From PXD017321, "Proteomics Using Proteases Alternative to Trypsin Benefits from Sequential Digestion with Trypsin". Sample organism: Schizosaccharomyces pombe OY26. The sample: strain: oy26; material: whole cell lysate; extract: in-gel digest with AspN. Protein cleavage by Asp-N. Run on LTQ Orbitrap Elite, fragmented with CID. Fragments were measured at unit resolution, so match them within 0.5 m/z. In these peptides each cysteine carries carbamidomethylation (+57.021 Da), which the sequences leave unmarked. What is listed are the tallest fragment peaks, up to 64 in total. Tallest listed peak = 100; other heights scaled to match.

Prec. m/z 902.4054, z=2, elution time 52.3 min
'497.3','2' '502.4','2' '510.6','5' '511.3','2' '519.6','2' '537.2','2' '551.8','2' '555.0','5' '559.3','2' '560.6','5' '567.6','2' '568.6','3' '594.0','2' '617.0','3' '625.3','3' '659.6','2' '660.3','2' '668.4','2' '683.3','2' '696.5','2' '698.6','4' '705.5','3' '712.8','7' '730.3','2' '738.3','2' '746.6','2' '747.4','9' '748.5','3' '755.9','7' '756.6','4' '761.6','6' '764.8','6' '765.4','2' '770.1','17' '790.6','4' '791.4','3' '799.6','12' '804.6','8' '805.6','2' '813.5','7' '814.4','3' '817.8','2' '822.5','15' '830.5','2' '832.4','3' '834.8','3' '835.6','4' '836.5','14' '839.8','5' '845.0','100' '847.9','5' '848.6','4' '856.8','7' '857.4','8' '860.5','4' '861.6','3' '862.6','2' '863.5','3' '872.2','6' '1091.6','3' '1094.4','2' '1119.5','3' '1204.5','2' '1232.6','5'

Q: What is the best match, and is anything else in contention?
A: DRRQAHLCVLCESC
Confidence: 99%
Competing matches: -

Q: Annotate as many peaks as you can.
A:
  845.0 y13^2
  770.1 b12^2
  747.4 b6-NH3
  804.6 b13-H2O^2
  555.0 y4
  1232.6 b10-NH3
  860.5 b7-NH3
  748.5 b6-NH3+i
  861.6 b7-NH3+i
  1119.5 b9-NH3
  668.4 y5

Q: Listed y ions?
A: y4, y5 and y13.

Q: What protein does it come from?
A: Small ribosomal subunit protein eS12A (rps1201, O14062), residues 58 to 71 (not unique: other genes encoding it, 1).